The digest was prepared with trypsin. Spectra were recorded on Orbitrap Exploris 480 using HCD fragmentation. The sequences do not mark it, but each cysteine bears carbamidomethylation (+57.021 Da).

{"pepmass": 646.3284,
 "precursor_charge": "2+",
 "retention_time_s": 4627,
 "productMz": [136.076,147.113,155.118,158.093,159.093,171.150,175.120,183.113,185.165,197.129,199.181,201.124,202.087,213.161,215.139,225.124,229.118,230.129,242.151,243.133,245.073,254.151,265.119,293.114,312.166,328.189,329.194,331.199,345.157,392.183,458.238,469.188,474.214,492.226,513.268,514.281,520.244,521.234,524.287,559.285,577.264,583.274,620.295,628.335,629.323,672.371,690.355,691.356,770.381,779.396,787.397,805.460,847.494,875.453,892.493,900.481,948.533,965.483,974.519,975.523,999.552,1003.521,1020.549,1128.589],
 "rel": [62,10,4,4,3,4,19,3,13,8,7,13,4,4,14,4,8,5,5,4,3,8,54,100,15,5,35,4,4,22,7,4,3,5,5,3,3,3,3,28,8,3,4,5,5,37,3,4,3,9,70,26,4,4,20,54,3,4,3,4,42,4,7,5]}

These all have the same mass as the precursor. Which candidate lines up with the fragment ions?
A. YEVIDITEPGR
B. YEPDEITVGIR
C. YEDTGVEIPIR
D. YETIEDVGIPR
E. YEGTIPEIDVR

YEVIDITEPGR, labeled A. b and y ion matches: 12 for A, 4 for B, 4 for C, 4 for D and 4 for E.

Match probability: 99%
Matched peaks: 136.076 [Y immonium], 158.093 [y1-NH3], 175.120 [y1], 185.165 [int. VI-CO], 197.129 [int. IT-H2O], 201.124 [int. EV-CO], 213.161 [int. VI], 215.139 [int. IT], 229.118 [int. EV], 265.119 [a2], 293.114 [b2], 312.166 [y3-NH3], 328.189 [int. VID], 329.194 [y3], 392.183 [b3], 458.238 [y4], 559.285 [y5], 620.295 [b5], 672.371 [y6], 787.397 [y7], 900.481 [y8], 999.552 [y9], 1128.589 [y10]